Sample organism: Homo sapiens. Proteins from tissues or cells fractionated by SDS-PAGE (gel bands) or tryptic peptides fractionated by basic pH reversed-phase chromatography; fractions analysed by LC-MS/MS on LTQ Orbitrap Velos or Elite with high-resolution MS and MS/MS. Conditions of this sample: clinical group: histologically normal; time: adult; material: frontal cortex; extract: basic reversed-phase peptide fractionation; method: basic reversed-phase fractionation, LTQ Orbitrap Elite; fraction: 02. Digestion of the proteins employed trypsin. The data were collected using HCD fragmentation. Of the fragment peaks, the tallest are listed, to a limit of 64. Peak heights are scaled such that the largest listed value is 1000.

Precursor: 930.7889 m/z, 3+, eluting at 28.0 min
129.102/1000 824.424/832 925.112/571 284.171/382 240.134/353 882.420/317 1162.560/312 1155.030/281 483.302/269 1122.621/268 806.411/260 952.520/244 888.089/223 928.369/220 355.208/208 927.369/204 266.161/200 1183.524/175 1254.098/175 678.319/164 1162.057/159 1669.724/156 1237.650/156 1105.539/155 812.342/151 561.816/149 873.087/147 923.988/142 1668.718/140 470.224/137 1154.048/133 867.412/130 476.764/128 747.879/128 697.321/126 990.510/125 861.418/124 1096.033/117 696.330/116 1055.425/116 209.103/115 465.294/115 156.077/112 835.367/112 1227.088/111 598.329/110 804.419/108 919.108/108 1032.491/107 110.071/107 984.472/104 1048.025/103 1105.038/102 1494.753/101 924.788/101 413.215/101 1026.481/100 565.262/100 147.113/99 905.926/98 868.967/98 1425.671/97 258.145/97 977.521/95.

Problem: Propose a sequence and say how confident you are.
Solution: (pyro)-QVEKNDDDQKIEQDGIKPEDKAHK (99%)

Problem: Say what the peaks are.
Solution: 147.11 = y1, 284.17 = y2, 355.21 = y3, 483.30 = y4, 598.33 = y5, 824.42 = y7, 952.52 = y8, 476.76 = y8++, 1122.62 = y10, 561.82 = y10++, 1237.65 = y11, 1494.75 = y13, 747.88 = y13++, 804.42 = y14++, 1105.04 = y19++, 1162.06 = y20++, 812.34 = b7, 927.37 = b8, 1055.43 = b9, 1183.52 = b10, 1668.72 = b14, 1032.49 = b18++, 1254.10 = b22++, 129.10 = y1-H2O, 266.16 = y2-H2O, 465.29 = y4-H2O, 806.41 = y7-H2O, 923.99 = y16-NH3++, 1096.03 = y19-H2O++, 565.26 = b5-NH3, 924.79 = parent-H2O+++, 925.11 = parent-NH3+++, 209.10 = int(AH), 240.13 = int(EK-H2O), 258.15 = int(EK), 470.22 = int(KPED), 678.32 = int(PEDKAH), 110.07 = immonium H, 928.37 = b8 isotope, 1105.54 = y19++ isotope, 1162.56 = y20++ isotope, 1669.72 = b14 isotope

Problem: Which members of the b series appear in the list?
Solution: b7, b8, b9, b10, b14, b18 and b22.

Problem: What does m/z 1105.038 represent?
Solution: The peak at m/z 1105.038 is the ion y19++, which here means the last 19 residues (DDDQKIEQDGIKPEDKAHK), charge 2+.